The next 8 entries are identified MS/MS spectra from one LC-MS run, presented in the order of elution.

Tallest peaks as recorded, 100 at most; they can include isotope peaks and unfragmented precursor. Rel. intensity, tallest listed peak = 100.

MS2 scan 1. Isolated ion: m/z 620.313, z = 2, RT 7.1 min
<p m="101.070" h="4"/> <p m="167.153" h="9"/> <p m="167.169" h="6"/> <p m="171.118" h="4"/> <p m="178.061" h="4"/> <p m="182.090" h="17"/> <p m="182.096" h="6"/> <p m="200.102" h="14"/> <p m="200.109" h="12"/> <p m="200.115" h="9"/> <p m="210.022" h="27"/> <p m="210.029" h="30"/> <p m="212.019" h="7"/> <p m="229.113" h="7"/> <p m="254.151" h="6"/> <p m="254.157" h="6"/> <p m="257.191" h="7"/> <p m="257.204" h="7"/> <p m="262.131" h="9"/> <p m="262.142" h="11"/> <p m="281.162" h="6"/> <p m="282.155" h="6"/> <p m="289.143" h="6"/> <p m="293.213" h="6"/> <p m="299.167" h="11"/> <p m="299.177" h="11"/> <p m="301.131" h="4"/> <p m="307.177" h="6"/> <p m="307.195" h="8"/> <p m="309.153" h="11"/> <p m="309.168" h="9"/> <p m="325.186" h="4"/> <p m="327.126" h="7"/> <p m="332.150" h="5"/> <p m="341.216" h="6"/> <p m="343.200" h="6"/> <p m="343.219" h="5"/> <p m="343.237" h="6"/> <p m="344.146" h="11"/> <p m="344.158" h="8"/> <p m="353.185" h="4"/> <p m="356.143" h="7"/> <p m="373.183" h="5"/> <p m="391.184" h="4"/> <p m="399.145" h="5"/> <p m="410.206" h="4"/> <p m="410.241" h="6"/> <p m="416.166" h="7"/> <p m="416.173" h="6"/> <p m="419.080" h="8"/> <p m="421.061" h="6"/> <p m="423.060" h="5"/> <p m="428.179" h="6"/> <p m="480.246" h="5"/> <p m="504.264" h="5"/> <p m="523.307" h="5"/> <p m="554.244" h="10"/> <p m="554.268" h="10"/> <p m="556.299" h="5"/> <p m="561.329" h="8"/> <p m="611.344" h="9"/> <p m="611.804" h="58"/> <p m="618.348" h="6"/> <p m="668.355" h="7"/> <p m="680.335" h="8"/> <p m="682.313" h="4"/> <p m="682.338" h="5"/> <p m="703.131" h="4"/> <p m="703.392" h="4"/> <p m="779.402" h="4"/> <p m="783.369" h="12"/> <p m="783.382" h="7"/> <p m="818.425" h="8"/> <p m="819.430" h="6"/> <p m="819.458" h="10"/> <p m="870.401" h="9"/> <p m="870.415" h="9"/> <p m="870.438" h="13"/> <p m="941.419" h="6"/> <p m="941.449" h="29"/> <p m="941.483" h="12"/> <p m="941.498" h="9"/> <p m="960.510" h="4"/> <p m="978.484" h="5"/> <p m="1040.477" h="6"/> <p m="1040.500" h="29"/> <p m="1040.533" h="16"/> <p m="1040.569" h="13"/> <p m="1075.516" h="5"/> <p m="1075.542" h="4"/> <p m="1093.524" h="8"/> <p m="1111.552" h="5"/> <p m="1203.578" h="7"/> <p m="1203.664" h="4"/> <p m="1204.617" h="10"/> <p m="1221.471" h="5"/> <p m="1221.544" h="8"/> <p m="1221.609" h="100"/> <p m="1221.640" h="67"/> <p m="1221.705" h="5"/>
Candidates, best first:
#1 QAVASTKYEDK (firm)
Labelled peaks:
262.142  y(2)
391.184  y(3)
554.244  y(4)
682.338  y(5)
783.382  y(6)
870.415  y(7)
941.449  y(8)
1040.533  y(9)
1111.552  y(10)
200.102  b(2)
299.167  b(3)
978.484  b(9)
1093.524  b(10)
182.090  b(2)-H2O
281.162  b(3)-H2O
353.185  b(4)-NH3
1075.516  b(10)-H2O
101.070  a(1)
611.804  parent-NH3^2+
480.246  internal STKY

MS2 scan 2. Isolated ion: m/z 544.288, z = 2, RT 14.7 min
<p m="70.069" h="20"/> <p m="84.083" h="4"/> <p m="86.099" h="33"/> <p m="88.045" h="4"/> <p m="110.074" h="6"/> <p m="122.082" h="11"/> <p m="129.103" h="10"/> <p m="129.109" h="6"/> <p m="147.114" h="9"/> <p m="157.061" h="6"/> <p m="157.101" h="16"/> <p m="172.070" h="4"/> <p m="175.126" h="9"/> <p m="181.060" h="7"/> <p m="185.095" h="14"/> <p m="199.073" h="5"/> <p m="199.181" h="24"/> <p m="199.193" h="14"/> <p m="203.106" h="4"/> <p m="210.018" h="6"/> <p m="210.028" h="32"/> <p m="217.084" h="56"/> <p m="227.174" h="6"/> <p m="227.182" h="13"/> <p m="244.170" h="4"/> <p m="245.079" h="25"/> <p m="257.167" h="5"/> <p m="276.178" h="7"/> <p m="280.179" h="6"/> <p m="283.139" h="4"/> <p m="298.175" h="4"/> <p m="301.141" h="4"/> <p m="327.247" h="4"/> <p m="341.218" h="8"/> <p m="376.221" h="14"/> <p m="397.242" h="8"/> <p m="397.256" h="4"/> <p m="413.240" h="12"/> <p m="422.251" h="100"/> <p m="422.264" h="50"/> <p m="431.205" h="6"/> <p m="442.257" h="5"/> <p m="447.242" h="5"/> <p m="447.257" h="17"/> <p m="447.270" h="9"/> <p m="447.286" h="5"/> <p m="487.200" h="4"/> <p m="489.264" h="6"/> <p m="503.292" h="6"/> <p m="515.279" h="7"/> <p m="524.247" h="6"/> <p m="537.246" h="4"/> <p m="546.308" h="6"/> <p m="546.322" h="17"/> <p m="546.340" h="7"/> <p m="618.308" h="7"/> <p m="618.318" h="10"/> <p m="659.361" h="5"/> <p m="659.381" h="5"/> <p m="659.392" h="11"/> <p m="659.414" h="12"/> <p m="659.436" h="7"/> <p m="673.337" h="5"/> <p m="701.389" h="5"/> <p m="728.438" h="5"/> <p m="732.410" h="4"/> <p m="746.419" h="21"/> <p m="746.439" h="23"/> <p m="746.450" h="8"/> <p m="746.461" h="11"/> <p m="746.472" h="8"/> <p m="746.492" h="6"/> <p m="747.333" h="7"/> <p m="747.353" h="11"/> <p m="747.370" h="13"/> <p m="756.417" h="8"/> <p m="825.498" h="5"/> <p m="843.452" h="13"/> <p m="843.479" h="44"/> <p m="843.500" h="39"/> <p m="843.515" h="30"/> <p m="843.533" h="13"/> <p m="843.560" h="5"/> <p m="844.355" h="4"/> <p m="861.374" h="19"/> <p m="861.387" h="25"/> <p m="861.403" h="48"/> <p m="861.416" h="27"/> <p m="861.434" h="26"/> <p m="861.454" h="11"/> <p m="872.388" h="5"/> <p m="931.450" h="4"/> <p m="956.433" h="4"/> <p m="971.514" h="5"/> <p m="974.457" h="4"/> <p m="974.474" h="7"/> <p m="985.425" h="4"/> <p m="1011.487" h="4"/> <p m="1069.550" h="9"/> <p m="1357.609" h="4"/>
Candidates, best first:
#1 LLNEDQVTR (good)
Labelled peaks:
503.292  y(4)
618.318  y(5)
747.353  y(6)
861.403  y(7)
431.205  y(7)^2+
227.174  b(2)
341.218  b(3)
199.181  a(2)

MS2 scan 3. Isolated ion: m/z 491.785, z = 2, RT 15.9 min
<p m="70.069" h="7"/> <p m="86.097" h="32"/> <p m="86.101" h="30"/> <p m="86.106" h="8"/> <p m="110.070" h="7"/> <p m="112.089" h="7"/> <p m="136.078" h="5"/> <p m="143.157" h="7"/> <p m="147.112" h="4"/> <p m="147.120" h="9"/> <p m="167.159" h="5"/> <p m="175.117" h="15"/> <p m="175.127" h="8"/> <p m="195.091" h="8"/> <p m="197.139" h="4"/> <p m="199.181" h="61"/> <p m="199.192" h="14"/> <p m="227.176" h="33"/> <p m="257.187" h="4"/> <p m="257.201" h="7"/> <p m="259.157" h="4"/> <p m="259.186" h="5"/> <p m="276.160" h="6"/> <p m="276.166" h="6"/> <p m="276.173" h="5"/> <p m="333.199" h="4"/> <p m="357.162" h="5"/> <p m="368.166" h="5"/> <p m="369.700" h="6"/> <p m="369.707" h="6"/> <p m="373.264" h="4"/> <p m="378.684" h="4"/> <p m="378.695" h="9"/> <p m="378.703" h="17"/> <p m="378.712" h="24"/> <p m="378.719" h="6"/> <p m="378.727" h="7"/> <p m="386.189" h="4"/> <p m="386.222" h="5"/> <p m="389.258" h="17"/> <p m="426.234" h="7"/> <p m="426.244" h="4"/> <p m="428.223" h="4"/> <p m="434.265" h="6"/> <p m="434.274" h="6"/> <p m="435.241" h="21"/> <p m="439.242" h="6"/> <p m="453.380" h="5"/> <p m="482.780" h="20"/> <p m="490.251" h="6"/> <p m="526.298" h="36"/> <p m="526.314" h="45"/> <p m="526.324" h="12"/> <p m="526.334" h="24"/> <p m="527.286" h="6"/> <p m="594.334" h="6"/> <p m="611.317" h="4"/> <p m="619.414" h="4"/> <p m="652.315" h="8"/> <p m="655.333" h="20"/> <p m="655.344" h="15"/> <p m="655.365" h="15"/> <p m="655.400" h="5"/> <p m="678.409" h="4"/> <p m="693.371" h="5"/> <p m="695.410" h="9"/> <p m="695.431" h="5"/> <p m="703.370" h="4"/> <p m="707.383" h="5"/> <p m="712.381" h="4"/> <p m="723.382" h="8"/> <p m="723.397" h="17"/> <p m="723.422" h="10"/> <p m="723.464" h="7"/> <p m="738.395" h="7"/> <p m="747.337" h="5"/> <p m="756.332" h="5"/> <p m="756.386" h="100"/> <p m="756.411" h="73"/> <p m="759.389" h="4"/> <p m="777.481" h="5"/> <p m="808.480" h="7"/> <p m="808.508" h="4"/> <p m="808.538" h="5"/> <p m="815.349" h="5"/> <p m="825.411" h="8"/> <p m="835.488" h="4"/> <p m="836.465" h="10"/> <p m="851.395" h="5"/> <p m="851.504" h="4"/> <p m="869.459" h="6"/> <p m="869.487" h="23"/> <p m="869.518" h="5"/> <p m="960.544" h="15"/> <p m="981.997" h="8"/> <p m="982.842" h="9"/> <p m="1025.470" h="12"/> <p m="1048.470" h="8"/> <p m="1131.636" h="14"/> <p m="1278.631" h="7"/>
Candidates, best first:
#1 LLTEHLTR (firm)
Labelled peaks:
175.117  y(1)
276.166  y(2)
389.258  y(3)
526.314  y(4)
655.344  y(5)
756.411  y(6)
378.703  y(6)^2+
869.487  y(7)
435.241  y(7)^2+
227.176  b(2)
594.334  b(5)
738.395  y(6)-H2O
369.700  y(6)-H2O^2+
426.244  y(7)-H2O^2+
199.181  a(2)
482.780  parent-H2O^2+
86.097  Imm-L/I
110.070  Imm-H

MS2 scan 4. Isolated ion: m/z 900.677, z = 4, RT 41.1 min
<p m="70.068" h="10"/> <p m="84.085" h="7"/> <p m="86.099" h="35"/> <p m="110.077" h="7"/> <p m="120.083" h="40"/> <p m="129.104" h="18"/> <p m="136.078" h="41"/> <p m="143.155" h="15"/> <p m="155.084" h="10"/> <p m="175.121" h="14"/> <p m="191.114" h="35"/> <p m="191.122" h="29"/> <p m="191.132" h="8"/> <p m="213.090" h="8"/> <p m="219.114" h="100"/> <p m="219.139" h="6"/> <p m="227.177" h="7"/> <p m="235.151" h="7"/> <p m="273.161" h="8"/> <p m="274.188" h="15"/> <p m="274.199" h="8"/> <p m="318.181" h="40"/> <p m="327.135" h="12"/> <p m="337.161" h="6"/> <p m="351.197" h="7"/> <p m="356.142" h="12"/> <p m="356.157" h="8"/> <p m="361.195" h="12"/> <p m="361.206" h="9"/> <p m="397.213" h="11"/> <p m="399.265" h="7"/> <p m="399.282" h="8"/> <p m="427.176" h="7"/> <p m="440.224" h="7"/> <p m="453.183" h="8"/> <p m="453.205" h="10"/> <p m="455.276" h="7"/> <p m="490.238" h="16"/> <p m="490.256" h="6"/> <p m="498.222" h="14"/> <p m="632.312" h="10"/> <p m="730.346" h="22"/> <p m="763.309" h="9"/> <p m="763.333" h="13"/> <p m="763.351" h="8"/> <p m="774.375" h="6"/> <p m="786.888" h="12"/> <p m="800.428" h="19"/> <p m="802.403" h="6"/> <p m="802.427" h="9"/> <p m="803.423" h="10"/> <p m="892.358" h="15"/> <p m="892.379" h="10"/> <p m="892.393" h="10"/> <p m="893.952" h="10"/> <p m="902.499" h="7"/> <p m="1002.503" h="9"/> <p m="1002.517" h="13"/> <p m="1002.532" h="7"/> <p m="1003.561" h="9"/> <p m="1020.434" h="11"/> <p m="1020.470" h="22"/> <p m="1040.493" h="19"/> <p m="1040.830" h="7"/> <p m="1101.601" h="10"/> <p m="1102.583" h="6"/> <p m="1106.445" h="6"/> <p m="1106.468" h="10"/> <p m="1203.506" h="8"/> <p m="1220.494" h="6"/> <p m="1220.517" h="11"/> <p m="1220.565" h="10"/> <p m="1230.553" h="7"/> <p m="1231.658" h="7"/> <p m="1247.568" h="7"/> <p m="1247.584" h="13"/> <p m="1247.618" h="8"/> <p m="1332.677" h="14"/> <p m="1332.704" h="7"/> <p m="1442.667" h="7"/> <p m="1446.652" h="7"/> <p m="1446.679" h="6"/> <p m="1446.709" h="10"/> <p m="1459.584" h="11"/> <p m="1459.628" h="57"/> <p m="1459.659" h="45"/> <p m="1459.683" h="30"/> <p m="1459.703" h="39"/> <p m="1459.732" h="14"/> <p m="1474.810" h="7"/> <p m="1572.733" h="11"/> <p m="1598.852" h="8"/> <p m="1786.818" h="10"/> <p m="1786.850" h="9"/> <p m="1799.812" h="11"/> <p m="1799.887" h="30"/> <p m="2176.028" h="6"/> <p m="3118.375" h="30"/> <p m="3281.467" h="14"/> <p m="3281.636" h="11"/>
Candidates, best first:
#1 AFVYPEEAAKGEMYNIVDIPDNLKESADEWR (firm)
Labelled peaks:
175.121  y(1)
361.195  y(2)
490.238  y(3)
763.333  y(6)
892.379  y(7)
1020.470  y(8)
1247.618  y(10)
1459.683  y(12)
730.346  y(12)^2+
786.888  y(13)^2+
1786.850  y(15)
893.952  y(15)^2+
1247.584  y(21)^2+
1040.493  y(27)^3+
219.114  b(2)
318.181  b(3)
1230.553  y(10)-NH3
1442.667  y(12)-NH3
498.222  internal PEEAA
70.068  Imm-P
86.099  Imm-L/I
120.083  Imm-F
136.078  Imm-Y
1040.830  y(27)^3+ 13C

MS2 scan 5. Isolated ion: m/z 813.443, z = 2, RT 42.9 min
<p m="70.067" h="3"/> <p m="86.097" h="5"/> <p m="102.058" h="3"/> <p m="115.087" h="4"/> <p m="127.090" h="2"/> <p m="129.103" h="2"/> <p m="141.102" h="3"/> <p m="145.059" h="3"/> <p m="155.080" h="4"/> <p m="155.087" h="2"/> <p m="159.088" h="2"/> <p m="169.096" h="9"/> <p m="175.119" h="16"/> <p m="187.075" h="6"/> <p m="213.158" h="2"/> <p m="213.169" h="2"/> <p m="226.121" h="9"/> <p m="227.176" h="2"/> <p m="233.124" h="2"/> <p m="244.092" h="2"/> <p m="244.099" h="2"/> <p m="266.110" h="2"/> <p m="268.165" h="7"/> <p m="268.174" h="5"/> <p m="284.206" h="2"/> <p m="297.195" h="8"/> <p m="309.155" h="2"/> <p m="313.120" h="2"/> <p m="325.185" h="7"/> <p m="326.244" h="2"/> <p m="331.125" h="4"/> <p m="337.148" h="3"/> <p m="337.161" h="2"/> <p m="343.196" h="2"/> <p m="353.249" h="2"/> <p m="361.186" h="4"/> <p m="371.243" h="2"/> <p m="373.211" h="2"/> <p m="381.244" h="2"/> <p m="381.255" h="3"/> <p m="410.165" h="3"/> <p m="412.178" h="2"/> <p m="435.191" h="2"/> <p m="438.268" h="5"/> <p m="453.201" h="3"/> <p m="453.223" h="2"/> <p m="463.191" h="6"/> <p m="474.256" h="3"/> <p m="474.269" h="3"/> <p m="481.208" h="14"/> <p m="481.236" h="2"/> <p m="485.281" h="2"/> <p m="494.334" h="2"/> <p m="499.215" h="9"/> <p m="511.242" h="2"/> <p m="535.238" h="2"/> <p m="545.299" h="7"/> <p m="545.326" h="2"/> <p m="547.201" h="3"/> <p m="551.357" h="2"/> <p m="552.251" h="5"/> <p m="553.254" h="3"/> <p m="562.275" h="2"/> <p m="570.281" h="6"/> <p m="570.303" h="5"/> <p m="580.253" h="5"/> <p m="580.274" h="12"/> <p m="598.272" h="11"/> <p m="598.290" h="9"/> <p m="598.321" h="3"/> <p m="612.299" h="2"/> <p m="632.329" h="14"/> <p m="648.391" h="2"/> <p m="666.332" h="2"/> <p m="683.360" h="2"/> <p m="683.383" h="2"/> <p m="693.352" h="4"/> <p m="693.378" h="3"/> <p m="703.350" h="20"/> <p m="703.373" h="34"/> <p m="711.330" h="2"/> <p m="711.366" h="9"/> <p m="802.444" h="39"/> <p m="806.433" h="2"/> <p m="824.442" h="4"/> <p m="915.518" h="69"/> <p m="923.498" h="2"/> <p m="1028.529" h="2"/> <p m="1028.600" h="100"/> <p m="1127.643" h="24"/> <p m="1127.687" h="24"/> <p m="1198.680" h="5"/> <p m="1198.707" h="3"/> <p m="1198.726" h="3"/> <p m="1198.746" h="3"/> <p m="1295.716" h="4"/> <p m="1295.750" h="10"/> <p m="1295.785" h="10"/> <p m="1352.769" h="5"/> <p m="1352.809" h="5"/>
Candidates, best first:
#1 SGEGPAVILVASALADR (firm)
Labelled peaks:
175.119  y(1)
361.186  y(3)
474.269  y(4)
545.299  y(5)
632.329  y(6)
703.373  y(7)
802.444  y(8)
915.518  y(9)
1028.600  y(10)
1127.687  y(11)
1198.707  y(12)
1295.785  y(13)
648.391  y(13)^2+
1352.809  y(14)
145.059  b(2)
331.125  b(4)
499.215  b(6)
598.290  b(7)
711.366  b(8)
824.442  b(9)
313.120  b(4)-H2O
410.165  b(5)-H2O
481.208  b(6)-H2O
580.274  b(7)-H2O
693.352  b(8)-H2O
806.433  b(9)-H2O
141.102  internal PA-CO
155.080  internal GP
169.096  internal PA
213.158  internal VI
226.121  internal GPA
227.176  internal IL
244.092  internal GEG
268.165  internal PAV
325.185  internal GPAV
326.244  internal VIL
343.196  internal ASAL
494.334  internal PAVIL
70.067  Imm-P
86.097  Imm-L/I

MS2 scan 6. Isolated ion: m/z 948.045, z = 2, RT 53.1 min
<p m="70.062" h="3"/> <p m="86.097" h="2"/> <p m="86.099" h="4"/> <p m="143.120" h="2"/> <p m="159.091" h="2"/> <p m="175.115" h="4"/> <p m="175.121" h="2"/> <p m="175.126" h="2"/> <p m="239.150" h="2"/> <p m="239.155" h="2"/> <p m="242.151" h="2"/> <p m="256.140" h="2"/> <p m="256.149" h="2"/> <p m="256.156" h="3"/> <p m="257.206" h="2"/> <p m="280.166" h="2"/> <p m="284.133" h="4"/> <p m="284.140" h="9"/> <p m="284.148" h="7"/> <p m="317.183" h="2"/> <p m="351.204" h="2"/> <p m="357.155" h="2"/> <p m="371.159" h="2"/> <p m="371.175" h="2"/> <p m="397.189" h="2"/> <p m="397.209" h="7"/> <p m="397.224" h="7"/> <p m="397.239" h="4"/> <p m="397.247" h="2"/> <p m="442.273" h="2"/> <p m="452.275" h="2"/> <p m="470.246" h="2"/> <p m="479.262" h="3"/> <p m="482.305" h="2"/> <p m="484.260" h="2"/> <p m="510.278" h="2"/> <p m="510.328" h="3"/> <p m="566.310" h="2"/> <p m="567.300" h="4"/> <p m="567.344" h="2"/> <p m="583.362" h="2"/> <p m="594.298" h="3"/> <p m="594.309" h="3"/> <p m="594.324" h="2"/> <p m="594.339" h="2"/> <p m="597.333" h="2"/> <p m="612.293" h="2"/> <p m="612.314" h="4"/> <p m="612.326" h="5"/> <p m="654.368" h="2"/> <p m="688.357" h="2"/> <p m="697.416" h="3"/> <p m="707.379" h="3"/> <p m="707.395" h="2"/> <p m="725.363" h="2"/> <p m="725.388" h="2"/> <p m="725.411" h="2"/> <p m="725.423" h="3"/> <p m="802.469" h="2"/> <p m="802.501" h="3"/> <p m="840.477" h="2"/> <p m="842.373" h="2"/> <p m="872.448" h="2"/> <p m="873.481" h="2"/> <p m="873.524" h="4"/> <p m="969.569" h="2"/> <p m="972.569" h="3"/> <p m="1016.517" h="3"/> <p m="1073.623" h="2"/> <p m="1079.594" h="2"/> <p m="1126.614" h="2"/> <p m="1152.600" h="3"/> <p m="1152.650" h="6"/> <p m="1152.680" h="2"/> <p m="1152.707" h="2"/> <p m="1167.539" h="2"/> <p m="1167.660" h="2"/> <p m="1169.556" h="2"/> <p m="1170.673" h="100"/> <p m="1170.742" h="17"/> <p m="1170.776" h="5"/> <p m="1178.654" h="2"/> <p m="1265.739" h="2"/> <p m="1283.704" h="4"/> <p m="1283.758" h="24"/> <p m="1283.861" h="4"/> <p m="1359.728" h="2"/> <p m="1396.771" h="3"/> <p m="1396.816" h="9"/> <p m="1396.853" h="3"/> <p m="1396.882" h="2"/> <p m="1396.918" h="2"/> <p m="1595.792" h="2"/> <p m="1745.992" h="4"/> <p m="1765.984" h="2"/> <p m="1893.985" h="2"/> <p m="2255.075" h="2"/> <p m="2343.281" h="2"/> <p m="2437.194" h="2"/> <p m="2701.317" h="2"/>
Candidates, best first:
#1 GASPWLLPTVATAALSLAR (good)
Labelled peaks:
175.121  y(1)
802.469  y(8)
873.524  y(9)
972.569  y(10)
1073.623  y(11)
1170.673  y(12)
1283.758  y(13)
1396.853  y(14)
840.477  y(16)^2+
612.314  b(6)
725.388  b(7)
1152.680  y(12)-H2O
1265.739  y(13)-H2O
594.298  b(6)-H2O
707.395  b(7)-H2O
70.062  Imm-P
86.097  Imm-L/I
159.091  Imm-W

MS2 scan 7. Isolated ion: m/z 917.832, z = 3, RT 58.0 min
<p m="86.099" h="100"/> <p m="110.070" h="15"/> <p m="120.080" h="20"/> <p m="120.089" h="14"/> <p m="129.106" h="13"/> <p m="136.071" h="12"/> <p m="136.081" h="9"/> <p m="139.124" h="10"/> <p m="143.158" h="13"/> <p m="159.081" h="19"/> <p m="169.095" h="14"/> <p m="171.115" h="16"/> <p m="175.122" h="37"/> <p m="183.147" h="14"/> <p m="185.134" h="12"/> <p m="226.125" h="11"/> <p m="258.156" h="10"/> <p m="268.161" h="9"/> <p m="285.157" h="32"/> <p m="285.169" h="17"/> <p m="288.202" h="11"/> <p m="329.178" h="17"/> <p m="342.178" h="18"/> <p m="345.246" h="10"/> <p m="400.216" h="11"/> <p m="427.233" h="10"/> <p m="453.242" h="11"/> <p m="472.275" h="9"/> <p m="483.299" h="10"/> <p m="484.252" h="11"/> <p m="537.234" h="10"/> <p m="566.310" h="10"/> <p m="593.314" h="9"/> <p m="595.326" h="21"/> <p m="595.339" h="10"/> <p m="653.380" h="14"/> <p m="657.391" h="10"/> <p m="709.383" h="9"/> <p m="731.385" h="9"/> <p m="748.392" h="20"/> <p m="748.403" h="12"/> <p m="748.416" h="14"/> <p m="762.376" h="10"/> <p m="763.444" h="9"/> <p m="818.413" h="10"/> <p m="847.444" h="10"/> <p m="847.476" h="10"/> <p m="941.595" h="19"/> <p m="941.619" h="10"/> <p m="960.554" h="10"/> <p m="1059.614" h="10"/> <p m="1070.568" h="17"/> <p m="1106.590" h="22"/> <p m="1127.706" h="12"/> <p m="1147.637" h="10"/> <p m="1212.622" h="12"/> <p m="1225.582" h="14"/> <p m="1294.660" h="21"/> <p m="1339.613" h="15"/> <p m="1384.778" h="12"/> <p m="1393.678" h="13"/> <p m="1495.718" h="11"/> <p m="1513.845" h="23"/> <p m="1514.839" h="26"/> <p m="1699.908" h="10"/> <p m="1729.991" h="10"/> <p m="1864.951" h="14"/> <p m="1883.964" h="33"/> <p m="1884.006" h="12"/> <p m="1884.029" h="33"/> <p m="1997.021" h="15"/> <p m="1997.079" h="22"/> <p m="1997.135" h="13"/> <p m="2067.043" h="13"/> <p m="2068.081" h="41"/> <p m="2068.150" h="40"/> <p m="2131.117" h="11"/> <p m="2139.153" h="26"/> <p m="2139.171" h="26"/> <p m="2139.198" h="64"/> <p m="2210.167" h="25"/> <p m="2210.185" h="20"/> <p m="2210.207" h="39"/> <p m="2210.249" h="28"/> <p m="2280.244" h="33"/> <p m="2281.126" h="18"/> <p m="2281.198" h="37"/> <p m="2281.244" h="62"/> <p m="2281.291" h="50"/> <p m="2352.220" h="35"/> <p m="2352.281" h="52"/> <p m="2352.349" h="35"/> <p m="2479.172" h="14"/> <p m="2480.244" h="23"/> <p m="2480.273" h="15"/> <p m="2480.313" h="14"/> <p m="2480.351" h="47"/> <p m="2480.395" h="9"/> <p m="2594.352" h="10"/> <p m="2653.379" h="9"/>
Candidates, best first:
#1 ASLGAAAAAALLAADEQEADRLLTVLAR (firm)
Labelled peaks:
175.122  y(1)
941.619  y(8)
1127.706  y(10)
1384.778  y(12)
1513.845  y(13)
1699.908  y(15)
1884.029  y(17)
1997.079  y(18)
2068.150  y(19)
2139.171  y(20)
2210.207  y(21)
2281.244  y(22)
2352.281  y(23)
2480.351  y(25)
329.178  b(4)
400.216  b(5)
748.416  y(13)-H2O^2+
453.242  b(6)-H2O
595.326  b(8)-H2O
285.157  internal AAAA
86.099  Imm-L/I
1514.839  y(13) 13C

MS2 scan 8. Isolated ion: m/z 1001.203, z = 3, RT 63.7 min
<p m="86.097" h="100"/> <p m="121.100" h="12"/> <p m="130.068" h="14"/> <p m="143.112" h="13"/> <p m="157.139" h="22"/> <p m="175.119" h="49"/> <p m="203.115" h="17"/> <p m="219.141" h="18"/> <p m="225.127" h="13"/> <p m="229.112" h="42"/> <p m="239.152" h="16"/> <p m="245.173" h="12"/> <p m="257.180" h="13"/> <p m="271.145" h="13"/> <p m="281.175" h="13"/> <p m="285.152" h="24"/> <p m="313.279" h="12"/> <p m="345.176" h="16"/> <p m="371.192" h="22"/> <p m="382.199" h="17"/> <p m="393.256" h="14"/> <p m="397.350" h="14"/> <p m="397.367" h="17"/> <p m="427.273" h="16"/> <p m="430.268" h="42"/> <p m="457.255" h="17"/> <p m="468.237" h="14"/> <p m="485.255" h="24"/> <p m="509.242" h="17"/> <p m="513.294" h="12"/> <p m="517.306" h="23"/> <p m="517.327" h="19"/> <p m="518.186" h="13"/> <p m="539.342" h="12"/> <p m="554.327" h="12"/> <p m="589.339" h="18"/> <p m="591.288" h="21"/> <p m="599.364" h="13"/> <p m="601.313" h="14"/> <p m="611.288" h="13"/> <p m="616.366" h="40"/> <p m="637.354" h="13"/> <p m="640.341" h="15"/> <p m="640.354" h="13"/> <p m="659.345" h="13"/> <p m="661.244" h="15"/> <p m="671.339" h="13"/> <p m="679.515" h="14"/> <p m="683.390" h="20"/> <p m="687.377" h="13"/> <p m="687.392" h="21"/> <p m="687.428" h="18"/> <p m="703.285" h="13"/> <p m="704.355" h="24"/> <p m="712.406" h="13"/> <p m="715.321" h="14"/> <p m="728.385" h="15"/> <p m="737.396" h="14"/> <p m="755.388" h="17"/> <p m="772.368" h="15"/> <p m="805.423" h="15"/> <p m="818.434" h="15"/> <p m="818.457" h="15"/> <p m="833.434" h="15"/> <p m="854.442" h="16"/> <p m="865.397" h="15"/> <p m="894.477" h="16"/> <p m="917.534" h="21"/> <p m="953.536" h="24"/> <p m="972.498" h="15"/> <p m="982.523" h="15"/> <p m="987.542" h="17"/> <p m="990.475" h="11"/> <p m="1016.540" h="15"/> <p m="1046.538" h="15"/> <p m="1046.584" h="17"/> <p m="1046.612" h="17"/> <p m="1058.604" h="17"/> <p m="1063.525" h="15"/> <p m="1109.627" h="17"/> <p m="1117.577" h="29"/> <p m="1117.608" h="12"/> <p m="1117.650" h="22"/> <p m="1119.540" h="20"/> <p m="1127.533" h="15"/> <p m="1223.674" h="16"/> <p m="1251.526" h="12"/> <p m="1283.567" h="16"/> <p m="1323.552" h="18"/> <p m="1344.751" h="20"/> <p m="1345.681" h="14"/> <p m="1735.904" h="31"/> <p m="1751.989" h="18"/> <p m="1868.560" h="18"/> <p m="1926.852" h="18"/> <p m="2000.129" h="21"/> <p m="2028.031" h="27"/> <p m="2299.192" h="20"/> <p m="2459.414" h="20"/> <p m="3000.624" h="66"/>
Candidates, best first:
#1 FNTDLLEAIELGNLLDLAEVMAVSALAR (good)
Labelled peaks:
175.119  y(1)
517.306  y(5)
616.366  y(6)
687.428  y(7)
818.457  y(8)
917.534  y(9)
1046.584  y(10)
1117.608  y(11)
591.288  b(5)
704.355  b(6)
599.364  y(6)-NH3
86.097  Imm-L/I

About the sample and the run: organism=Streptomyces globisporus. Conditions of this sample: material: mycelium; setting: rhizosphere isolate of wild medicinal plants; medium: ISP-4 broth; time: 3 days growth; extract: intracellular proteins, tryptic digest. Protein digestion was performed with trypsin. MS used: TripleTOF 5600.